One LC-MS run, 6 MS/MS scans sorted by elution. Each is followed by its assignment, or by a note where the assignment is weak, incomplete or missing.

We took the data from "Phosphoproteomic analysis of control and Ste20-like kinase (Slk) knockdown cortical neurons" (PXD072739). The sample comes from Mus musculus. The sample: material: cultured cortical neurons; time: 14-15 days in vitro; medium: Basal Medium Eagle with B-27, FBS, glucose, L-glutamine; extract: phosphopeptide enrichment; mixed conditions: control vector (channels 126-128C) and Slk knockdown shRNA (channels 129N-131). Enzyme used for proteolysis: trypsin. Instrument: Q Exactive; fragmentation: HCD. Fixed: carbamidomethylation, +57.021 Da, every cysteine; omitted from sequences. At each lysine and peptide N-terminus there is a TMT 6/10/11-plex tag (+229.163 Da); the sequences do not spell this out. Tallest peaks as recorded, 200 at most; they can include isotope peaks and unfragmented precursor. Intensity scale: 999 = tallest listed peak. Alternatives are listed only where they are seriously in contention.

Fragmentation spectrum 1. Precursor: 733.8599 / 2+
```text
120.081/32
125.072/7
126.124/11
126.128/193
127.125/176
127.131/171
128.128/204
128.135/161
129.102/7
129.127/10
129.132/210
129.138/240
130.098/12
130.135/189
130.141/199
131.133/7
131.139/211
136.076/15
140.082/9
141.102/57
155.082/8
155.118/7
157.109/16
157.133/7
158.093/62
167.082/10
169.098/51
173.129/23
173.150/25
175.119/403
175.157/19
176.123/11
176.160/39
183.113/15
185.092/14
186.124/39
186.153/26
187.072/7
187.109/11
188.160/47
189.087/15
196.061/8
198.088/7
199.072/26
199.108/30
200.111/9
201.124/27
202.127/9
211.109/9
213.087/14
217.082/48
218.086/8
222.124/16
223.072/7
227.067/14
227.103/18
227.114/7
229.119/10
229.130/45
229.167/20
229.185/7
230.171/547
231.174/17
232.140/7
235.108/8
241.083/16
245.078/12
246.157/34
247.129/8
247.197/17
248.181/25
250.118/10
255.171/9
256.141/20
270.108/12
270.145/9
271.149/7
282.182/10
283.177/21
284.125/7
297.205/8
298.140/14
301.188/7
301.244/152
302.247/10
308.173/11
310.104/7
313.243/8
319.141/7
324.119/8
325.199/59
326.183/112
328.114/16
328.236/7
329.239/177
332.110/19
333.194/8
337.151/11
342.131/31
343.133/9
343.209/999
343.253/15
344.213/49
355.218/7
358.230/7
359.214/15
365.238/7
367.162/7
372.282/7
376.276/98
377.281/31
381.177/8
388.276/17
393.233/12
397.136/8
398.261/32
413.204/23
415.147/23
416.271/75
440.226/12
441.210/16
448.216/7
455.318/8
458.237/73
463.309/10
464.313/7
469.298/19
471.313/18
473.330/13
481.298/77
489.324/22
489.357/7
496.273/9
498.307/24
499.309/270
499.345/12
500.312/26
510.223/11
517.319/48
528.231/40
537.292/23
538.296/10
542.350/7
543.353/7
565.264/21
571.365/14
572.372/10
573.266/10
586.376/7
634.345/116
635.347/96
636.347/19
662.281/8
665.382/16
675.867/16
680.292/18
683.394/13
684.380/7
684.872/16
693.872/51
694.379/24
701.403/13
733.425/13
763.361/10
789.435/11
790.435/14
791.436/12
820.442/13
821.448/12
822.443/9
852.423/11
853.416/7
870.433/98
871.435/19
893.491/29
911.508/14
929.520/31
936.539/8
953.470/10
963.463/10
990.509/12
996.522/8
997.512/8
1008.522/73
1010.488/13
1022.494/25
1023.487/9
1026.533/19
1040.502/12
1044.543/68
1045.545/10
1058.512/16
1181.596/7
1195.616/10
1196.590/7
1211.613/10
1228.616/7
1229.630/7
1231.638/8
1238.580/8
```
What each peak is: reporter = 126.124 | reporter = 126.128 | reporter = 127.125 | reporter = 127.131 | reporter = 128.128 | reporter = 128.135 | reporter = 129.127 | reporter = 129.132 | reporter = 129.138 | reporter = 130.135 | reporter = 130.141 | reporter = 131.133 | reporter = 131.139 | internal-PA-CO = 141.102 | y1-H2O = 157.109 | y1-NH3 = 158.093 | internal-PS-H2O = 167.082 | internal-PA = 169.098 | internal-SL-CO = 173.129 | y1 = 175.119 | y1 isotope = 176.123 | internal-SL-H2O = 183.113 | internal-PS = 185.092 | internal-SL = 201.124 | internal-SL isotope = 202.127 | internal-DP = 213.087 | internal-LD = 229.119 | y2-NH3 = 229.130 | cleaved tag = 230.171 | cleaved tag isotope = 231.174 | y2 = 246.157 | internal-DPA = 284.125 | a1 = 301.244 | a1 isotope = 302.247 | y3-H2O = 325.199 | y3-NH3 = 326.183 | internal-DDP = 328.114 | b1 = 329.239 | y3 = 343.209 | y3 isotope = 344.213 | a2 = 388.276 | b2-H2O = 398.261 | internal-PSLD = 413.204 | b2 = 416.271 | y4-H2O = 440.226 | y4-NH3 = 441.210 | y4 = 458.237 | b3-H3PO4 = 499.309 | b3-H3PO4 isotope = 500.312 | internal-PSLDD = 528.231 | y5 = 573.266 | b5-H3PO4 = 683.394 | p-H3PO4++ = 684.872 | b5-H2O = 763.361 | y8-H2O = 852.423 | y8 = 870.433 | y8 isotope = 871.435 | b7-H3PO4 = 911.508 | y9-H3PO4 = 953.470 | b8-H3PO4 = 1026.533 | y10-H3PO4 = 1040.502
Candidate sequences:
* VST[+79.9663]PSLDDPAR	85%
* VSTPS[+79.9663]LDDPAR	15%
The fragments leave the site open.
Elemental formula: C56[13C]4H101N15[15N]O24P
Intensity explained: 71%

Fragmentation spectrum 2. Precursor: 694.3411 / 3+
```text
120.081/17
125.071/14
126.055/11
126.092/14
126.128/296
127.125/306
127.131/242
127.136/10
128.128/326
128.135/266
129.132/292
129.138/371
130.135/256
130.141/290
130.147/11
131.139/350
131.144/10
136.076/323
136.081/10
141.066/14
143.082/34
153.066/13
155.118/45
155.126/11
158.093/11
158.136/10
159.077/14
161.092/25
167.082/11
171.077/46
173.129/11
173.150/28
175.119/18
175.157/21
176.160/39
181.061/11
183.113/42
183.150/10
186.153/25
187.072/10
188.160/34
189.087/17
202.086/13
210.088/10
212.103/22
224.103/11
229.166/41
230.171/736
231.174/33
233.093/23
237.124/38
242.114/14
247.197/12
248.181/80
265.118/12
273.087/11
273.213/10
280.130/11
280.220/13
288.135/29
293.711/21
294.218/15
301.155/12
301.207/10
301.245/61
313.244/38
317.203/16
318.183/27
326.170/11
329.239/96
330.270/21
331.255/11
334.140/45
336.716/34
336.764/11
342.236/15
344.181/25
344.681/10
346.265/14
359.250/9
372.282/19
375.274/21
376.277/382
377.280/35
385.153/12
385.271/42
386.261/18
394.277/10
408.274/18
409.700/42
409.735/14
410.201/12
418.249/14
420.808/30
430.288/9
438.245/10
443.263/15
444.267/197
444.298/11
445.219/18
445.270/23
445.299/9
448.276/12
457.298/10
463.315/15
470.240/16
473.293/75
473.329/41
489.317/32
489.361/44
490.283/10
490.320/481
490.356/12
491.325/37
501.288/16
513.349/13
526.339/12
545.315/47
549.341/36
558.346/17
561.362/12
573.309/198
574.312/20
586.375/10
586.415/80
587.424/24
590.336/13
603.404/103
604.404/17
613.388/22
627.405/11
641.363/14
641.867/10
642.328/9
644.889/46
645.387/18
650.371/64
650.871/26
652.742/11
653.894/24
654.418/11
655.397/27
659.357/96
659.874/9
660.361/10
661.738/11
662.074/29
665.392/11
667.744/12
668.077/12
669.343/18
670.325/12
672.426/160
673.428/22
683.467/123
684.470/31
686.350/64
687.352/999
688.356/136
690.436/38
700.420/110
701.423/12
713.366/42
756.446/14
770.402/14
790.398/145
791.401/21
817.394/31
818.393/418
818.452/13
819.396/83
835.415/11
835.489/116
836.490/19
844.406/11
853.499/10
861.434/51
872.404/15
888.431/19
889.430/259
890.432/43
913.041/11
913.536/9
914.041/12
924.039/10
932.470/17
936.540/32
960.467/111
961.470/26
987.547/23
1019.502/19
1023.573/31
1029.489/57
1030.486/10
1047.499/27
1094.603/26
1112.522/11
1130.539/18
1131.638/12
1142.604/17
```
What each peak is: reporter = 126.128 | reporter = 127.125 | reporter = 127.131 | reporter = 127.136 | reporter = 128.128 | reporter = 128.135 | reporter = 129.132 | reporter = 129.138 | reporter = 130.135 | reporter = 130.141 | reporter = 130.147 | reporter = 131.139 | reporter = 131.144 | imm Y = 136.076 | internal-AS-H2O = 141.066 | internal-AA = 143.082 | internal-AS = 159.077 | internal-ST-CO = 161.092 | internal-ST-H2O = 171.077 | internal-ST = 189.087 | cleaved tag = 230.171 | cleaved tag isotope = 231.174 | internal-TY-CO = 237.124 | internal-TY = 265.118 | a1 = 301.245 | b1 = 329.239 | y4-H3PO4++ = 336.716 | y1-NH3 = 359.250 | y1 = 376.277 | y1 isotope = 377.280 | y5-H3PO4++ = 418.249 | b2 = 444.267 | b2 isotope = 445.270 | y2-NH3 = 473.293 | y2 = 490.320 | y2 isotope = 491.325 | a3 = 545.315 | b3 = 573.309 | b3 isotope = 574.312 | y3-NH3 = 586.375 | y3 = 603.404 | y3 isotope = 604.404 | a4 = 659.357 | a4 isotope = 660.361 | b4-H2O = 669.343 | b4-NH3 = 670.325 | y4-H3PO4 = 672.426 | y4-H3PO4 isotope = 673.428 | b4 = 687.352 | b4 isotope = 688.356 | y4 = 770.402 | a5 = 790.398 | a5 isotope = 791.401 | b5 = 818.393 | b5 isotope = 819.396 | y5-H3PO4 = 835.489 | y5-H3PO4 isotope = 836.490 | a6 = 861.434 | b6-NH3 = 872.404 | b6 = 889.430 | b6 isotope = 890.432 | a7 = 932.470 | y6-H3PO4 = 936.540 | b7 = 960.467 | b7 isotope = 961.470 | a8 = 1019.502 | y7-H3PO4 = 1023.573 | b8-H2O = 1029.489 | b8-H2O isotope = 1030.486 | b8 = 1047.499 | y8-H3PO4 = 1094.603 | b9-H2O = 1130.539
Candidate sequences:
* VDENMAASTYS[+79.9663]LNK	99%
Elemental formula: C80[13C]8H144N19[15N]2O32PS
Intensity explained: 77%

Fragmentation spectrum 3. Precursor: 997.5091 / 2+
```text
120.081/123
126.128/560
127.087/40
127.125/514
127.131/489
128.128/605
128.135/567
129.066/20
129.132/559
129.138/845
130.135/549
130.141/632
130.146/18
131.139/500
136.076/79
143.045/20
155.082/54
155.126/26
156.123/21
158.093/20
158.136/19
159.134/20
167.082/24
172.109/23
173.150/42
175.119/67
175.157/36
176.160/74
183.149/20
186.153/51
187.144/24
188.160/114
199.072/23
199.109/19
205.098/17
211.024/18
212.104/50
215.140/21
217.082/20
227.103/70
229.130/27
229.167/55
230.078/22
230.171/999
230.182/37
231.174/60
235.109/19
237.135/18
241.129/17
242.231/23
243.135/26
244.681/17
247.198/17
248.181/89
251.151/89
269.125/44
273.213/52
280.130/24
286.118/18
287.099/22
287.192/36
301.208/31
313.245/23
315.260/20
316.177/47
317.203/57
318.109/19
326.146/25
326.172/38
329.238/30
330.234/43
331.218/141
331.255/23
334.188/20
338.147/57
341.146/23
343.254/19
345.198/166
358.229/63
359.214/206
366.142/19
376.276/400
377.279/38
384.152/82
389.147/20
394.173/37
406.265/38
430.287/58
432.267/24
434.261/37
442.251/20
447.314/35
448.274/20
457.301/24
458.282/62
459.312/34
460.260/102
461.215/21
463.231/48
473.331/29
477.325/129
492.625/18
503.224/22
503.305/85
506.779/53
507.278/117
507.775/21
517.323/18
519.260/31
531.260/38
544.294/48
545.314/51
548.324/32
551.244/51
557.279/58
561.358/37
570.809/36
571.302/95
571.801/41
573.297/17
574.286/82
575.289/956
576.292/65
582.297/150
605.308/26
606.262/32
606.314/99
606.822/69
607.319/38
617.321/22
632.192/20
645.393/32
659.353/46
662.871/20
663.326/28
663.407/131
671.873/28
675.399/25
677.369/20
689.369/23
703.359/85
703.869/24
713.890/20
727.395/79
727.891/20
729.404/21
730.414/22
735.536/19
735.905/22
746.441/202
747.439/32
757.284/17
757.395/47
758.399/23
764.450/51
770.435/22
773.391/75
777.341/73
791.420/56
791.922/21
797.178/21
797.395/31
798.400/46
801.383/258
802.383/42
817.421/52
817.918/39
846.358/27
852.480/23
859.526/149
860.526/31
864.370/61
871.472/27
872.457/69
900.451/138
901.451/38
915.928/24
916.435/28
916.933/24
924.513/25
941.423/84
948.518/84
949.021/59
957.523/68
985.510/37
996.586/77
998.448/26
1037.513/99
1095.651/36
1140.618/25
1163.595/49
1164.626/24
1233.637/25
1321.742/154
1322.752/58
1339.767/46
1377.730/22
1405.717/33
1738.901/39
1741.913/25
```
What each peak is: reporter = 126.128 | reporter = 127.125 | reporter = 127.131 | reporter = 128.128 | reporter = 128.135 | reporter = 129.132 | reporter = 129.138 | reporter = 130.135 | reporter = 130.141 | reporter = 130.146 | reporter = 131.139 | cleaved tag = 230.171 | cleaved tag isotope = 231.174 | internal-PEV = 326.172 | a1 = 331.218 | b1 = 359.214 | y1 = 376.276 | y1 isotope = 377.279 | a2 = 432.267 | b2-H2O = 442.251 | y2-H2O = 459.312 | b2 = 460.260 | internal-PEVH = 463.231 | y2 = 477.325 | b7++ = 519.260 | b3-H2O = 557.279 | b3 = 575.289 | b3 isotope = 576.292 | b9-H3PO4++ = 617.321 | y3-H2O = 645.393 | y3 = 663.407 | y4-H3PO4 = 746.441 | y4-H3PO4 isotope = 747.439 | a5 = 773.391 | b5 = 801.383 | b5 isotope = 802.383 | y5-H3PO4 = 859.526 | y5-H3PO4 isotope = 860.526 | a6 = 872.457 | b6 = 900.451 | b6 isotope = 901.451 | p-H3PO4++ = 948.518 | p-H3PO4++ isotope = 949.021 | b7 = 1037.513 | y7-H3PO4 = 1095.651 | b9-H3PO4 = 1233.637 | y9-H3PO4 = 1321.742 | y9-H3PO4 isotope = 1322.752
Candidate sequences:
* ETDPEVHLT[+79.9663]WTK	99%
Elemental formula: C81[13C]8H139N18[15N]2O29P
Intensity explained: 64%

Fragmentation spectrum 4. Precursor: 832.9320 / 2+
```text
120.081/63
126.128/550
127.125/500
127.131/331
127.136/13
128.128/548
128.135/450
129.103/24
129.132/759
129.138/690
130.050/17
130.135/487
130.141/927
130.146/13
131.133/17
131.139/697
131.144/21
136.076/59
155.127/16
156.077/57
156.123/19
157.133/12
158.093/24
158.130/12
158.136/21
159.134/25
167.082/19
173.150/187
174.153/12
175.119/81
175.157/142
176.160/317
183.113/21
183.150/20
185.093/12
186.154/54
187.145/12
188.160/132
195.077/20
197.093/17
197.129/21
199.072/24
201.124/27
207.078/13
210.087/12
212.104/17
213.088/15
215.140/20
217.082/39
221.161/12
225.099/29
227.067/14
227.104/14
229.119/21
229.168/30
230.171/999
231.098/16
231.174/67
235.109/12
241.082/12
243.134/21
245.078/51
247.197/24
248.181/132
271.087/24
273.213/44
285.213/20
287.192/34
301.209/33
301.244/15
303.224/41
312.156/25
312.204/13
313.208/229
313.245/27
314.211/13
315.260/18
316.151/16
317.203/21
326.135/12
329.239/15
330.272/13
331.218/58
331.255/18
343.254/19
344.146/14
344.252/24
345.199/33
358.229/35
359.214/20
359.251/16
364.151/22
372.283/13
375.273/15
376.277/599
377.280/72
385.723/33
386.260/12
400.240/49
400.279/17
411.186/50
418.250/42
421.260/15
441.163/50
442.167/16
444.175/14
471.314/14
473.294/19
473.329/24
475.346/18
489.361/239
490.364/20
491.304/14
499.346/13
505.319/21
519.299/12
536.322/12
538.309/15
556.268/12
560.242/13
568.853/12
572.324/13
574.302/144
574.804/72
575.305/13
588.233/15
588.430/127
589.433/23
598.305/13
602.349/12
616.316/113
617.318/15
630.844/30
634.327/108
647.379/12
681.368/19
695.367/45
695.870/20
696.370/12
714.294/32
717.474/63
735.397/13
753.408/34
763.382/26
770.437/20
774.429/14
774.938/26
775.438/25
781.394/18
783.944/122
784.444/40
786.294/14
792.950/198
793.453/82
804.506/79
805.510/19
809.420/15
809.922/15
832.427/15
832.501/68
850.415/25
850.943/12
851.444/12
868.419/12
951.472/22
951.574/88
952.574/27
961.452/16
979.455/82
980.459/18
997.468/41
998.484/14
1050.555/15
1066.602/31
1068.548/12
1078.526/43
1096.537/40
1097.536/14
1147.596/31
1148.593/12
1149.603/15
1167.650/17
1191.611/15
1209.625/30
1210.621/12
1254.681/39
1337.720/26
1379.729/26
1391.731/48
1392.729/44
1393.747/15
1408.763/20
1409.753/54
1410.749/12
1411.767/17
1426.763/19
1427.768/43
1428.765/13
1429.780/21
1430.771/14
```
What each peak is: imm F = 120.081 | reporter = 126.128 | reporter = 127.125 | reporter = 127.131 | reporter = 127.136 | reporter = 128.128 | reporter = 128.135 | reporter = 129.132 | reporter = 129.138 | reporter = 130.135 | reporter = 130.141 | reporter = 130.146 | reporter = 131.133 | reporter = 131.139 | reporter = 131.144 | cleaved tag = 230.171 | cleaved tag isotope = 231.174 | internal-SEV = 316.151 | y1-NH3 = 359.251 | internal-TDF = 364.151 | y1 = 376.277 | y1 isotope = 377.280 | b2-H3PO4 = 400.240 | b1 = 411.186 | y2 = 489.361 | y2 isotope = 490.364 | y3 = 588.430 | y3 isotope = 589.433 | b4-H3PO4 = 616.316 | b4-H3PO4 isotope = 617.318 | b4 = 714.294 | y4 = 717.474 | b5-H3PO4 = 763.382 | p-H3PO4++ = 783.944 | p-H3PO4++ isotope = 784.444 | y5 = 804.506 | y5 isotope = 805.510 | b6-H3PO4 = 850.415 | y6 = 951.574 | y6 isotope = 952.574 | b7-H3PO4 = 979.455 | b7-H3PO4 isotope = 980.459 | y7 = 1066.602 | b8-H3PO4 = 1078.526 | y8 = 1167.650 | b9-H3PO4 = 1191.611 | y9 = 1254.681
Candidate sequences:
* T[+79.9663]STDFSEVIK	95%
Elemental formula: C65[13C]8H120N13[15N]2O26P
Intensity explained: 65%

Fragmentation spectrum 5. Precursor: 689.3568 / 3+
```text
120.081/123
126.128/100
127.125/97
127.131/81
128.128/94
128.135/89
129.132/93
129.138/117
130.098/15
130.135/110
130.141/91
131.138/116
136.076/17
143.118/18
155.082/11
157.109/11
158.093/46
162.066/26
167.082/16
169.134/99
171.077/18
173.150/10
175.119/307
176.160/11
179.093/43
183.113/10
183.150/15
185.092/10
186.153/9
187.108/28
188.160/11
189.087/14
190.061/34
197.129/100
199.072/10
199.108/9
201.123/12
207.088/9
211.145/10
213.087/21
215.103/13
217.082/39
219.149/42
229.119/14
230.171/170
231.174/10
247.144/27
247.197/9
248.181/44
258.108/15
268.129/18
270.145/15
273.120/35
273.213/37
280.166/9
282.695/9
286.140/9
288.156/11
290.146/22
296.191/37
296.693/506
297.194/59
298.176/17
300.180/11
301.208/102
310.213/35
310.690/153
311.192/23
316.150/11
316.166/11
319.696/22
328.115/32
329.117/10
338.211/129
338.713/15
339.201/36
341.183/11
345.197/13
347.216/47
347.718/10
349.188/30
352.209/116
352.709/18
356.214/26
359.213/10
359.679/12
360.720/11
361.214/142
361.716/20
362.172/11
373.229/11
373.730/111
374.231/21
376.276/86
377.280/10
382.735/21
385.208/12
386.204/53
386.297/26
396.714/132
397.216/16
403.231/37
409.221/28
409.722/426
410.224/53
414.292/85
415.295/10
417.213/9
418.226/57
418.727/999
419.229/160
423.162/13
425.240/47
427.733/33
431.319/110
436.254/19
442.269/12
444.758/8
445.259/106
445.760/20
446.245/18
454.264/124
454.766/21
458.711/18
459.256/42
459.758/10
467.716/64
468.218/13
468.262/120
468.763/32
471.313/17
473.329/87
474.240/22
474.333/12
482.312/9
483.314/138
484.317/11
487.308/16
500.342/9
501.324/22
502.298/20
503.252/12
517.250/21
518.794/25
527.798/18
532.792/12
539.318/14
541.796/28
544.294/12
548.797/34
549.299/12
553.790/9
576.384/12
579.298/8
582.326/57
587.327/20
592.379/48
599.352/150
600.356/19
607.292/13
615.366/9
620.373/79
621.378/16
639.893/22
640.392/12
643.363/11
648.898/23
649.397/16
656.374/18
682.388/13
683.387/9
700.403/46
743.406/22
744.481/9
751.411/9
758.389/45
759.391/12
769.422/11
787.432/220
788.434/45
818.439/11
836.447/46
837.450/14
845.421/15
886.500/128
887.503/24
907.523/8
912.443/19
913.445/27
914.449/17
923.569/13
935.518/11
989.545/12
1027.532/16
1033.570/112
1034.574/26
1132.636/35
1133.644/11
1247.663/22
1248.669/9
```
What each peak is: imm F = 120.081 | reporter = 126.128 | reporter = 127.125 | reporter = 127.131 | reporter = 128.128 | reporter = 128.135 | reporter = 129.132 | reporter = 129.138 | reporter = 130.135 | reporter = 130.141 | reporter = 131.138 | y1-H2O = 157.109 | y1-NH3 = 158.093 | internal-PV-CO = 169.134 | internal-ST-H2O = 171.077 | y1 = 175.119 | internal-IS-H2O = 183.113 | internal-VS = 187.108 | internal-ST = 189.087 | internal-PV = 197.129 | internal-TP = 199.108 | internal-IS = 201.123 | internal-DV = 215.103 | internal-VF-CO = 219.149 | internal-LD = 229.119 | cleaved tag = 230.171 | cleaved tag isotope = 231.174 | internal-VF = 247.144 | internal-STP-H2O = 268.129 | internal-VST-H2O = 270.145 | y2-NH3 = 273.120 | a1 = 273.213 | internal-TPV-H2O = 280.166 | internal-STP = 286.140 | internal-VST = 288.156 | y2 = 290.146 | internal-TPV = 298.176 | y5++ = 300.180 | b1 = 301.208 | internal-PVL = 310.213 | b4-H2O++ = 310.690 | b4-H2O++ isotope = 311.192 | b4++ = 319.696 | b5-H3PO4++ = 361.214 | b5-H3PO4++ isotope = 361.716 | internal-DVF = 362.172 | internal-VSTP = 385.208 | y3-NH3 = 386.204 | a2 = 386.297 | y3 = 403.231 | b2 = 414.292 | b2 isotope = 415.295 | b6-H3PO4++ = 418.727 | b6-H3PO4++ isotope = 419.229 | internal-PVLD = 425.240 | b6-H2O++ = 458.711 | b6++ = 467.716 | b6++ isotope = 468.218 | b7-H3PO4++ = 468.262 | b7-H3PO4++ isotope = 468.763 | a3 = 473.329 | a3 isotope = 474.333 | b3-H2O = 483.314 | b3-H2O isotope = 484.317 | b3 = 501.324 | y4 = 502.298 | b7++ = 517.250 | b8-H3PO4++ = 541.796 | y5-NH3 = 582.326 | y5 = 599.352 | y5 isotope = 600.356 | b4-H2O = 620.373 | b4-H2O isotope = 621.378 | y6-H2O = 682.388 | y6-H2O isotope = 683.387 | y6 = 700.403 | y7-H2O = 769.422 | y7 = 787.432 | y7 isotope = 788.434 | b6-H3PO4 = 836.447 | b6-H3PO4 isotope = 837.450 | y8 = 886.500 | y8 isotope = 887.503 | b7-H3PO4 = 935.518 | y9 = 1033.570 | y9 isotope = 1034.574 | y10 = 1132.636 | y10 isotope = 1133.644 | y11 = 1247.663 | y11 isotope = 1248.669
Candidate sequences:
* AISHT[+79.9663]DVFVSTPVLDR	55%
* AIS[+79.9663]HTDVFVSTPVLDR	45%
The fragments leave the site open.

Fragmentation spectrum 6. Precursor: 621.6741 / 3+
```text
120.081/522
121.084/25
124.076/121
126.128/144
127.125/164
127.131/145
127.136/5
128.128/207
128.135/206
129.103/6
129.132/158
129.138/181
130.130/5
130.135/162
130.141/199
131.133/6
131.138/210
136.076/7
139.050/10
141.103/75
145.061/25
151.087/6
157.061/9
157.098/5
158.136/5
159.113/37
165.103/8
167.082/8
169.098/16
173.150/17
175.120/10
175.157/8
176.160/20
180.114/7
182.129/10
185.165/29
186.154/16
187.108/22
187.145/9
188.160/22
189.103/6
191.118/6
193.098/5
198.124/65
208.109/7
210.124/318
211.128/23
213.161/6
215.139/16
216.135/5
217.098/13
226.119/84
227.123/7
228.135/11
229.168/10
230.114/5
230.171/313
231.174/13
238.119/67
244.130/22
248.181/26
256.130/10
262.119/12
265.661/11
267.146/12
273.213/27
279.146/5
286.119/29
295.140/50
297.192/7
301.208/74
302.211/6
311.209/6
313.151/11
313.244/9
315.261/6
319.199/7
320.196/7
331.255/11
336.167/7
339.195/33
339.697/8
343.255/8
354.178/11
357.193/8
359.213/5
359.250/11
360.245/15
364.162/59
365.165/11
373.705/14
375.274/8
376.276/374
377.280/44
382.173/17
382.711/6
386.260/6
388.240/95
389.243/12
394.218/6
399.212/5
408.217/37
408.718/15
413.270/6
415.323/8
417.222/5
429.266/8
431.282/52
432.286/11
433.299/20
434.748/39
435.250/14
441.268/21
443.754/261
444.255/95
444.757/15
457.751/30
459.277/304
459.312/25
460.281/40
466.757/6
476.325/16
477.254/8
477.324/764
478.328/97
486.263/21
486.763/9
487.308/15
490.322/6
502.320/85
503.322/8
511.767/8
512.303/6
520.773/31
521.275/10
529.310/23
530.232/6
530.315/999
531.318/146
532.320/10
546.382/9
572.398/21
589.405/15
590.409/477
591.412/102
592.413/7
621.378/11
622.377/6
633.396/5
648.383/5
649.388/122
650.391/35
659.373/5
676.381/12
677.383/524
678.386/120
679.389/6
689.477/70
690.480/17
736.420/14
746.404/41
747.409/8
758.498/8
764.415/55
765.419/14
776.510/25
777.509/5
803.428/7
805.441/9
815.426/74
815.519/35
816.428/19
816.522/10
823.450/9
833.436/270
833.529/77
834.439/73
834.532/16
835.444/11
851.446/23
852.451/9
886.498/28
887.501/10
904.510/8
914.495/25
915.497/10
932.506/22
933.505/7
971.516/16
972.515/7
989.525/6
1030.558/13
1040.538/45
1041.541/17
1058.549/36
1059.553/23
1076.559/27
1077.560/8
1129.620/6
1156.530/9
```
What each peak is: imm F = 120.081 | imm F isotope = 121.084 | reporter = 126.128 | reporter = 127.125 | reporter = 127.131 | reporter = 127.136 | reporter = 128.128 | reporter = 128.135 | internal-VG-CO = 129.103 | reporter = 129.132 | reporter = 129.138 | reporter = 130.130 | reporter = 130.135 | reporter = 130.141 | reporter = 131.133 | reporter = 131.138 | internal-GS = 145.061 | internal-VG = 157.098 | internal-SV-CO = 159.113 | internal-SV-H2O = 169.098 | internal-VI-CO = 185.165 | internal-SV = 187.108 | internal-IT-CO = 187.145 | internal-VI = 213.161 | internal-IT = 215.139 | internal-VGS-H2O = 226.119 | internal-VGS-H2O isotope = 227.123 | internal-SAA = 230.114 | cleaved tag = 230.171 | cleaved tag isotope = 231.174 | internal-VGS = 244.130 | a1 = 273.213 | b1 = 301.208 | b1 isotope = 302.211 | y1-NH3 = 359.250 | a2 = 360.245 | y1 = 376.276 | y1 isotope = 377.280 | b2 = 388.240 | b2 isotope = 389.243 | a3 = 431.282 | a3 isotope = 432.286 | b3-H2O = 441.268 | b3 = 459.277 | y2-H2O = 459.312 | b3 isotope = 460.281 | y2 = 477.324 | y2 isotope = 478.328 | a4 = 502.320 | a4 isotope = 503.322 | b4-H2O = 512.303 | b4 = 530.315 | b4 isotope = 531.318 | b4 2nd isotope = 532.320 | y3-H2O = 572.398 | y3 = 590.409 | y3 isotope = 591.412 | y3 2nd isotope = 592.413 | a5 = 649.388 | a5 isotope = 650.391 | b5-H2O = 659.373 | b5 = 677.383 | b5 isotope = 678.386 | b5 2nd isotope = 679.389 | y4 = 689.477 | y4 isotope = 690.480 | a6 = 736.420 | b6-H2O = 746.404 | b6-H2O isotope = 747.409 | y5-H2O = 758.498 | b6 = 764.415 | b6 isotope = 765.419 | y5 = 776.510 | y5 isotope = 777.509 | y6-H2O = 815.519 | y6-H2O isotope = 816.522 | b7-H3PO4 = 833.436 | y6 = 833.529 | b7-H3PO4 isotope = 834.439 | y6 isotope = 834.532 | b7-H3PO4 2nd isotope = 835.444 | b8-H3PO4 = 932.506 | b8-H3PO4 isotope = 933.505 | b9-H3PO4 = 989.525 | b10-H3PO4 = 1076.559 | b10-H3PO4 isotope = 1077.560 | b10-H2O = 1156.530
Candidate sequences:
* ASAAFSS[+79.9663]VGSVITK	90%
* ASAAFS[+79.9663]SVGSVITK	5%
The fragments leave the site open.
Elemental formula: C74[13C]8H138N17[15N]2O27P
Intensity explained: 77%